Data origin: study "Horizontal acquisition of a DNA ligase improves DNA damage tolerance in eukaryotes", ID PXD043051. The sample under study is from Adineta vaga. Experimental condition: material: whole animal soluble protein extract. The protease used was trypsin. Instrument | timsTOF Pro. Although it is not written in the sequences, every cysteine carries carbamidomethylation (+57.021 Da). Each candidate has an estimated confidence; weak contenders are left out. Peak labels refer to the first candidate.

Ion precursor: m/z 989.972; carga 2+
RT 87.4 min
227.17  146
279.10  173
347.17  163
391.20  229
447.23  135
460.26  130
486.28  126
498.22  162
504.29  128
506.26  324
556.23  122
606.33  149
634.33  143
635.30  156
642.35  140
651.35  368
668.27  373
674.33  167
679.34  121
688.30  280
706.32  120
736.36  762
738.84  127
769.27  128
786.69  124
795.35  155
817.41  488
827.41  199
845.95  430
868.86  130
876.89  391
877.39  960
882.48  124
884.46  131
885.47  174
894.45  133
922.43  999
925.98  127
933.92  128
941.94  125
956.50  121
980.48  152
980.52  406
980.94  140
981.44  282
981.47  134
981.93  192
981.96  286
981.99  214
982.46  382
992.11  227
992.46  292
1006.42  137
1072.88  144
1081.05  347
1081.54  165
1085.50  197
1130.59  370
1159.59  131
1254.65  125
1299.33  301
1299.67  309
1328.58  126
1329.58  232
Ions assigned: b(2)+ 227.17, b(4)-H2O+ 486.28, b(4)+ 504.29, y(4)+ 506.26, b(5)-NH3+ 634.33, y(5)+ 635.30, b(5)+ 651.35, y(6)+ 736.36, y(12)++ 795.35, y(13)++ 876.89, b(7)+ 894.45, y(7)+ 922.43, parent-NH3++ 981.44, y(8)+ 1085.50, y(10)+ 1328.58
Top hit: LLYNFNEYWTEMVEK, 99%
Molecular formula: C93H131N19O27S | Theoretical neutral mass: 1977.9183 Da | Intensity explained: 29% | Backbone bonds with an ion: 9 of 14 | Measured neutral mass: 1977.929 Da